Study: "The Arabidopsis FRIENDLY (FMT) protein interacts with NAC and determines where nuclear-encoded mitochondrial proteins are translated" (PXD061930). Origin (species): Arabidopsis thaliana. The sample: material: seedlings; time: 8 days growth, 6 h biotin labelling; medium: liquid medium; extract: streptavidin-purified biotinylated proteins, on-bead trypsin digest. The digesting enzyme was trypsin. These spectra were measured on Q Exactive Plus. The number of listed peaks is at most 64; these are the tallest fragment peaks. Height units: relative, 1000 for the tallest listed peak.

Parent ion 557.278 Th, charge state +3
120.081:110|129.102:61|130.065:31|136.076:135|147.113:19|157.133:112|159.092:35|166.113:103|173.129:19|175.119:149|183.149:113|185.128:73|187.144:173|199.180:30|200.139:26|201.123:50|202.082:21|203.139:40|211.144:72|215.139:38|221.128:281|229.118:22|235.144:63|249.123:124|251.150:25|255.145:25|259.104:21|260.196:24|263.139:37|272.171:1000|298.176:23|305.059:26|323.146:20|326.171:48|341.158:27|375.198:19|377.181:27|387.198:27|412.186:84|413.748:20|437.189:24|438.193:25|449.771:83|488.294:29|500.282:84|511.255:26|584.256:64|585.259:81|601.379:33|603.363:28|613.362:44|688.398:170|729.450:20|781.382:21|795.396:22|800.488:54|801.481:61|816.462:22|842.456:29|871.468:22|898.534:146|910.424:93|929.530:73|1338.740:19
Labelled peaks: 120.08 -> imm. F; 136.08 -> imm. Y; 175.12 -> y1; 201.12 -> LD-CO internal; 202.08 -> NS internal; 221.13 -> a2; 229.12 -> LD internal; 235.14 -> YV-CO internal; 249.12 -> b2; 255.15 -> y2-NH3; 259.10 -> SGN internal; 263.14 -> YV internal; 272.17 -> y2; 326.17 -> LDP internal; 377.18 -> YVN internal; 387.20 -> y3; 412.19 -> b3; 500.28 -> y4; 511.26 -> b4; 613.36 -> y5; 871.47 -> y8
Leading candidate: TFYVNSSSGNILDPR
Certainty: 99%
PTMs: none | Calculated monoisotopic mass: 1668.8107 Da | Intensity explained: 52% | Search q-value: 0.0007 | Observed mass: 1668.812 Da